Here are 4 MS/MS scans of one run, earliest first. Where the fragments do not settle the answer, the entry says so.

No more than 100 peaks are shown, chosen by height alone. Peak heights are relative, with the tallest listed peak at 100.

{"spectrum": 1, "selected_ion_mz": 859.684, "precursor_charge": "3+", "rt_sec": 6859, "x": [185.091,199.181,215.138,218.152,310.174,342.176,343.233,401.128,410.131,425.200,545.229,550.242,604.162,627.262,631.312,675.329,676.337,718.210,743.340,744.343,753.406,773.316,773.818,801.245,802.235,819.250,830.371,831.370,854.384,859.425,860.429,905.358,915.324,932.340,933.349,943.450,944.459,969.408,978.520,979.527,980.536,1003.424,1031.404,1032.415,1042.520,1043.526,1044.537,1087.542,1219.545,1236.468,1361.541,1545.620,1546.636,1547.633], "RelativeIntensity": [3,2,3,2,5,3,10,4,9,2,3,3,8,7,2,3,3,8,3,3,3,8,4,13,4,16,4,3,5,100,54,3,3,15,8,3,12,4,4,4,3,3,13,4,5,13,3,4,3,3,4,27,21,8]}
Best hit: HMDC(+45.99)ANTLVPSGGDYDNLSDDYK via the M+1 peak [99%]
Assignments: 185.091 PS internal, 215.138 TL internal, 310.174 y2, 401.128 b7-H2O++, 410.131 b7++, 425.200 y3, 604.162 b5, 627.262 y5, 718.210 b6, 773.316 y14++, 773.818 y14++ 13C, 801.245 b7-H2O, 802.235 b7-NH3, 819.250 b7, 854.384 y7, 915.324 b8-NH3, 932.340 b8, 933.349 b8 13C, 969.408 y8, 1031.404 b9, 1032.415 b9 13C, 1361.541 y12, 1545.620 y14, 1546.636 y14 13C, 1547.633 y14 13C2

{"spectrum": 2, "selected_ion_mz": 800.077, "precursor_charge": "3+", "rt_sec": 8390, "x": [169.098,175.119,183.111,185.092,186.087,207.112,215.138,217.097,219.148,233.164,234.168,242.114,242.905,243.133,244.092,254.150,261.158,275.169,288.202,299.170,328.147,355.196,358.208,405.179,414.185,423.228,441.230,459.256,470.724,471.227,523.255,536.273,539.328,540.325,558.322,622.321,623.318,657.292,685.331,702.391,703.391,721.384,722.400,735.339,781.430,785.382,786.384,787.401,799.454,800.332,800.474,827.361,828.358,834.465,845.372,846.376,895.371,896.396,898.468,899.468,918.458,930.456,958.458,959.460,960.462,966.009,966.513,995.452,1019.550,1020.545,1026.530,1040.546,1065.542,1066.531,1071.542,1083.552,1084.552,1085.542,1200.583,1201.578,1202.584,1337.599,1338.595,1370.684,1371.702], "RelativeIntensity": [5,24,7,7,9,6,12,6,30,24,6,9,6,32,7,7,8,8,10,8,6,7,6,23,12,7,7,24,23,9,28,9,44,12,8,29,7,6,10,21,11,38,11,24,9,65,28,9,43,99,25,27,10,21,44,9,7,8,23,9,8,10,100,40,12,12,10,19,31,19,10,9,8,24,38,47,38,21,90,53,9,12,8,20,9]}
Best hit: RNEQETSILELGQLYVTM(+15.99)GAK via the M+2 peak [99%]
Assignments: 186.087 GQ internal, 215.138 LE-CO internal, 243.133 LE internal, 244.092 NE internal, 275.169 y3, 299.170 LGQ internal, 358.208 y4-CH4SO, 405.179 y4-NH3, 414.185 b7-H2O++, 441.230 y8-NH3++, 459.256 y5-CH4SO, 470.724 b8-H2O++, 471.227 b8-H2O++ 13C, 523.255 y5, 536.273 b9++, 558.322 y6-CH4SO, 622.321 y6, 623.318 y6 13C, 657.292 b5, 721.384 y7-CH4SO, 785.382 y7, 786.384 y7 13C, 827.361 b7-H2O, 828.358 b7-H2O 13C, 834.465 y8-CH4SO, 845.372 b7, 846.376 b7 13C, 898.468 y8, 899.468 y8 13C, 930.456 a8, 958.458 b8, 959.460 b8 13C, 960.462 b8 13C2, 1019.550 y10-CH4SO, 1020.545 y10-CH4SO 13C, 1026.530 y9, 1065.542 y10-H2O, 1066.531 y10-NH3, 1071.542 b9, 1083.552 y10, 1084.552 y10 13C, 1200.583 b10, 1201.578 b10 13C, 1202.584 b10 13C2, 1370.684 b12

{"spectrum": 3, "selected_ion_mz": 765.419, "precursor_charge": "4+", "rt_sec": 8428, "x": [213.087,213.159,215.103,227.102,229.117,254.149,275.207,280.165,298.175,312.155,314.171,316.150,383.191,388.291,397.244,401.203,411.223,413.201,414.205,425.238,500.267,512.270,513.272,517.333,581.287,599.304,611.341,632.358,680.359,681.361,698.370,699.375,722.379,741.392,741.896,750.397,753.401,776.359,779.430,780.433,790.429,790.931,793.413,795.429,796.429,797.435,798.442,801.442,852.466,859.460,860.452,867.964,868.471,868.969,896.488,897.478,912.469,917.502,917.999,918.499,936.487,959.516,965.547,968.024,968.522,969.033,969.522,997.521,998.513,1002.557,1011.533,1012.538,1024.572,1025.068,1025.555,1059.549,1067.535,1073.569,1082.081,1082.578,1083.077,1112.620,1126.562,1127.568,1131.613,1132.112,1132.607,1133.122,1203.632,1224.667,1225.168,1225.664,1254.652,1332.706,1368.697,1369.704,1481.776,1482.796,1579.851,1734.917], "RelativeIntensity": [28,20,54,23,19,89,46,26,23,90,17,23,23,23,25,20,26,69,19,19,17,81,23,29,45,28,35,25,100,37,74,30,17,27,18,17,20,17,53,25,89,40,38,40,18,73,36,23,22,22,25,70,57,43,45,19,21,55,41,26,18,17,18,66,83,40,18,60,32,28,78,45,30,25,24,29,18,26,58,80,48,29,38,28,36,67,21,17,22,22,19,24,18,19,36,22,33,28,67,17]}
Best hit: none found

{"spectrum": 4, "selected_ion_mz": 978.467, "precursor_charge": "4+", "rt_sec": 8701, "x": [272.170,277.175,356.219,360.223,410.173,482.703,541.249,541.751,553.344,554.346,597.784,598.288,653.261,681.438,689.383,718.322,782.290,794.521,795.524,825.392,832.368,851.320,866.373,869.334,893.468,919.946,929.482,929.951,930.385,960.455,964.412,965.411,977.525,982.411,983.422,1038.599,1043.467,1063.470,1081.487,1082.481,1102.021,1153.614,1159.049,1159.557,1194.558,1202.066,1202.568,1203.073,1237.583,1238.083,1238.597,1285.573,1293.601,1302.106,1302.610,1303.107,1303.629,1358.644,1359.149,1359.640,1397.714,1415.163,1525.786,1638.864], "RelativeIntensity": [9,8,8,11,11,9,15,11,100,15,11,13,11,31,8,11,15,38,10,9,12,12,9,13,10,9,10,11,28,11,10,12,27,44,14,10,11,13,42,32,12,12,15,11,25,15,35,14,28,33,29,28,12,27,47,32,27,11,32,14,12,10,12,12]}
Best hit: M(+15.99)VYNEESIVLLEASNDDDAFLEDKDEDIKPIAPR via the M+1 peak [85%]
Assignments: 272.170 y2, 277.175 y5++, 356.219 LLE internal, 410.173 b3, 553.344 y5, 554.346 y5 13C, 653.261 b5, 681.438 y6, 794.521 y7, 795.524 y7 13C, 825.392 y22+++, 851.320 b7-H2O, 869.334 b7, 893.468 y15++, 964.412 b8-H2O, 965.411 b8-H2O 13C, 982.411 b8, 983.422 b8 13C, 1038.599 y9, 1063.470 b9-H2O, 1081.487 b9, 1082.481 b9 13C, 1153.614 y10, 1194.558 b10, 1202.066 y21++, 1202.568 y21++ 13C, 1203.073 y21++ 13C2, 1237.583 y22++, 1238.083 y22++ 13C, 1293.601 y23-NH3++, 1302.106 y23++, 1302.610 y23++ 13C, 1303.107 y23++ 13C2, 1358.644 y24++, 1359.149 y24++ 13C, 1359.640 y24++ 13C2, 1525.786 y13, 1638.864 y14

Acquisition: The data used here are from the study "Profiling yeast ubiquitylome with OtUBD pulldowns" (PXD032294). Sample: Saccharomyces cerevisiae. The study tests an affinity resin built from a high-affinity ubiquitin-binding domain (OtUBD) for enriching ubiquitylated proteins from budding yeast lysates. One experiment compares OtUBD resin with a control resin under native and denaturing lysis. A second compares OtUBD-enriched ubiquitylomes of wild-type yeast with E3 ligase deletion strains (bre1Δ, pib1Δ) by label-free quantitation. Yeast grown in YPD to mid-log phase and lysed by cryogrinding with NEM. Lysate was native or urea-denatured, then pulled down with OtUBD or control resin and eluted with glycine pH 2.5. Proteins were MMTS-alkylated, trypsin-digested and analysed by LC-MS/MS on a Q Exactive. Cleavage enzyme: trypsin. Which instrument? Q Exactive.